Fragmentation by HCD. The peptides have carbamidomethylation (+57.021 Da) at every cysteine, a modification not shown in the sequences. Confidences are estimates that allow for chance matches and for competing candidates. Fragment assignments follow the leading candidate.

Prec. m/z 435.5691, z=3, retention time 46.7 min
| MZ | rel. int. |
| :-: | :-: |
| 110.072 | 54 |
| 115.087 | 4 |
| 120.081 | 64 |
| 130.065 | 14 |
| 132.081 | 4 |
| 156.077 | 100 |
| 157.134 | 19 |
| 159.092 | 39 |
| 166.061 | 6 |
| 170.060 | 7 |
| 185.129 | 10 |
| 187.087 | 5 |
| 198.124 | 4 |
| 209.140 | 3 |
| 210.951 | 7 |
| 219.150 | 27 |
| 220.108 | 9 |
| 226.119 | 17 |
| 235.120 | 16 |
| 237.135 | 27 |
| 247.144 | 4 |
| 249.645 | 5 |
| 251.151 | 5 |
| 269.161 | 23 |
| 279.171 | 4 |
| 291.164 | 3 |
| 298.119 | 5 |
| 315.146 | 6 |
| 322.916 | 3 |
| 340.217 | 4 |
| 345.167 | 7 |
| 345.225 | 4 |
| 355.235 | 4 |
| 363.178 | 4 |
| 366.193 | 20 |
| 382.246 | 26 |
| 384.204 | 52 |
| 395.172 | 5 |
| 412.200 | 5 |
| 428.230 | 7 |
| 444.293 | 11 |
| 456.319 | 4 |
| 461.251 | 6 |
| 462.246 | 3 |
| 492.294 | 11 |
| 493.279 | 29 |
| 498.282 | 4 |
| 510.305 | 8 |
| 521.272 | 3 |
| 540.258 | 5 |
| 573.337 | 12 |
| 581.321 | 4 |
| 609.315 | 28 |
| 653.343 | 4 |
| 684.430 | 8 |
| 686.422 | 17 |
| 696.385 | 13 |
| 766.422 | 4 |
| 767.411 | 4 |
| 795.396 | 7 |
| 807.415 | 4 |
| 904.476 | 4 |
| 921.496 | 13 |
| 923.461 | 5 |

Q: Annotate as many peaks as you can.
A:
  156.08 y(1)
  269.16 y(2)
  382.25 y(3)
  510.31 y(4)
  696.39 y(5)
  921.50 y(7)
  461.25 y(7)²⁺
  247.14 b(2)
  384.20 b(3)
  609.32 b(5)
  795.40 b(6)
  923.46 b(7)
  251.15 y(2)-H2O
  492.29 y(4)-H2O
  493.28 y(4)-NH3
  807.42 y(6)-NH3
  904.48 y(7)-NH3
  521.27 y(8)-NH3²⁺
  366.19 b(3)-H2O
  219.15 a(2)
  581.32 a(5)
  198.12 internal PQ-CO
  209.14 internal VH-CO
  226.12 internal PQ
  235.12 internal HP
  237.14 internal VH
  315.15 internal QW
  355.24 internal QLL
  363.18 internal HPQ
  412.20 internal PQW
  428.23 internal WQL
  462.25 internal VHPQ
  540.26 internal PQWQ
  653.34 internal PQWQL
  766.42 internal PQWQLL
  110.07 imm(H)
  120.08 imm(F)
  159.09 imm(W)

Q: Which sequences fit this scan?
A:
1) FVHPQWQLLH: high

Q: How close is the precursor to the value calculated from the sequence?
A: The calculated m/z equals 435.5681; accordingly, the error equals +2.2 ppm.

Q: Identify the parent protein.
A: Organic anion transporter 7 (SLC22A9, Q8IVM8), residues 91 to 100; it is shared, with other genes numbering 1.

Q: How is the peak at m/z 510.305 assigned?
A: The identity of the m/z 510.305 peak is y(4): the last 4 residues (QLLH), charge 1+.

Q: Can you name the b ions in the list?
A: b2, b3, b5, b6 and b7.